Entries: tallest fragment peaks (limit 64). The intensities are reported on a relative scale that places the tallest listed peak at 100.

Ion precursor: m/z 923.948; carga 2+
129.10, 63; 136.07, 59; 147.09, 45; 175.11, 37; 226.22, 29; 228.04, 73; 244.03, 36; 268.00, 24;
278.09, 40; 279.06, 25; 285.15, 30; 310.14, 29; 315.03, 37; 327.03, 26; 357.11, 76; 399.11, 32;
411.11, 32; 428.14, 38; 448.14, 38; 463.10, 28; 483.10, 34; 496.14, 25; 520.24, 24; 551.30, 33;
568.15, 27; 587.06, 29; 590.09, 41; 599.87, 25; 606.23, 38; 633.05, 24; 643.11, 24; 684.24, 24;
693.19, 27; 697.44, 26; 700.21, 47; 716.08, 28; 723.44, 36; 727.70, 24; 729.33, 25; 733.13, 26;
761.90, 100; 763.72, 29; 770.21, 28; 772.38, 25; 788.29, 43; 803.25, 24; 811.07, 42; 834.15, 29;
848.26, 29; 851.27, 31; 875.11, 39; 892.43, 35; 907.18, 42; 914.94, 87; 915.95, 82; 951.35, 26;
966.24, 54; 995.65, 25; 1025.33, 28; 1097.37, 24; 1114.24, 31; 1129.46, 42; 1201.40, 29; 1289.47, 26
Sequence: LNEAMSSYDVADKLYK
Reliability: 99%
PTMs: none
Theoretical neutral mass: 1845.8819 Da
Share of listed intensity explained: 29%
Bonds covered: 9 of 15
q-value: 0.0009
Protein match: Ctr9, isoform A (Ctr9, Q7K0X3)
Protein positions: 506-521
Order not fixed by the main ion series: L1-N2, M5-S6, D9-D12, K13-L14
Peaks accounted for:
ion	m/z
parent-H2O++	914.94
b3+	357.11
b2+	228.04
y1-H2O+	129.10
Imm-Y	136.07
y1+	147.09
b4+	428.14
y4+	551.30
b4-NH3+	411.11
y9+	1114.24
y2+	310.14
y10+	1201.40
b7-NH3+	716.08
b7+	733.13
y8+	951.35

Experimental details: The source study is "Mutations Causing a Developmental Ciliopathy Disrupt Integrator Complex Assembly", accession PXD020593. Species listed for the study: Drosophila melanogaster and Homo sapiens. Peptides were produced with trypsin as the protease. The instrument in this experiment was Orbitrap Fusion. Fragment masses are of low resolution, good to about 0.5 m/z.